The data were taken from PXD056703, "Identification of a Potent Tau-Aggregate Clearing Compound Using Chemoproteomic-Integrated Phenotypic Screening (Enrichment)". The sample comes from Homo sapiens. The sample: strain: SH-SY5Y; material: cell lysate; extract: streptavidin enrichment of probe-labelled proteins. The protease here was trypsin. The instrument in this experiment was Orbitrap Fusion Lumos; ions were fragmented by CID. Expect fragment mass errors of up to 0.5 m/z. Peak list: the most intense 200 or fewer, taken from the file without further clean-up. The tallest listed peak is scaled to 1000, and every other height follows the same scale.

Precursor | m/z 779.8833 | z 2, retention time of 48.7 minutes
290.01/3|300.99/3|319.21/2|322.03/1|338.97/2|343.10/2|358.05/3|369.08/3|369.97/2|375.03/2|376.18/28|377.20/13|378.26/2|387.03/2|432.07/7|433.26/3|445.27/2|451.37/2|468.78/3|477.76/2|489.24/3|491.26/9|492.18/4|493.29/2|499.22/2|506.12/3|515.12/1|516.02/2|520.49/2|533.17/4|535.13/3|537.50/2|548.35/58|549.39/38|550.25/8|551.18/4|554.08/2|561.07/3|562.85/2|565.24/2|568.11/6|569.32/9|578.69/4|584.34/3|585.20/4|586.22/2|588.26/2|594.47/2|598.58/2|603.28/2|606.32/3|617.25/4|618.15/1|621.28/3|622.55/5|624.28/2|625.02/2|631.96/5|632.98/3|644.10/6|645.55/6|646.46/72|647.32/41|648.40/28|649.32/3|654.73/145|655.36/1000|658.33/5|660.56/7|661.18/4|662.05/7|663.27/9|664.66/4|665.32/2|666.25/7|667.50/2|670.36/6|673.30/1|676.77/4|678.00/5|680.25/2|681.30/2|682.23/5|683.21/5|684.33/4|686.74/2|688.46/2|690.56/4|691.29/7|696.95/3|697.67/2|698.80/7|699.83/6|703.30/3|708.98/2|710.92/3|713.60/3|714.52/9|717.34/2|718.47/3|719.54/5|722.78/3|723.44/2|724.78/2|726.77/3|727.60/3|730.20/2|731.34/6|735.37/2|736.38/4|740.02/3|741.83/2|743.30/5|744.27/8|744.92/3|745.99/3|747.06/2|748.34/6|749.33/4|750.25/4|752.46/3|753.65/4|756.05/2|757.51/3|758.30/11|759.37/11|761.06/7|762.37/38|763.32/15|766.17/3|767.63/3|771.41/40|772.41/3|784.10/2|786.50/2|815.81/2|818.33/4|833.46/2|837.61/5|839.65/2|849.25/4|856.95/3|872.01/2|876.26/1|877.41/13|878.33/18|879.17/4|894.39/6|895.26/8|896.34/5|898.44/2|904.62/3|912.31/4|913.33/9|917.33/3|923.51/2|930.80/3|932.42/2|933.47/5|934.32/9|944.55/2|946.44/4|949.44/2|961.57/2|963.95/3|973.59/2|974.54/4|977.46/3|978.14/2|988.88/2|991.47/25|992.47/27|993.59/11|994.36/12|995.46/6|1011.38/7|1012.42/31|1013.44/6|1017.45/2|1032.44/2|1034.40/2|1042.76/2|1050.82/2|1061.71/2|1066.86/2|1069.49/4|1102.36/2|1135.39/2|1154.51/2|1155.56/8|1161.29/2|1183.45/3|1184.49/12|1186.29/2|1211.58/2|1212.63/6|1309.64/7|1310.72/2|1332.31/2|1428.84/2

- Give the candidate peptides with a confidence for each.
  YSPGYNTEVGDK[TMT6plex] (near certain, 99%)

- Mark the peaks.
  y1 (376.18); y3 (548.35); y4 (647.32); y10^2 (654.73); y7 (991.47)

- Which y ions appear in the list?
  y1, y3, y4, y7 and y10.

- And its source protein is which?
  NADH dehydrogenase [ubiquinone] 1 alpha subcomplex subunit 10, mitochondrial (NDUFA10, O95299), residues 339 to 350.

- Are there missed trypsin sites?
  Missed cleavages: none.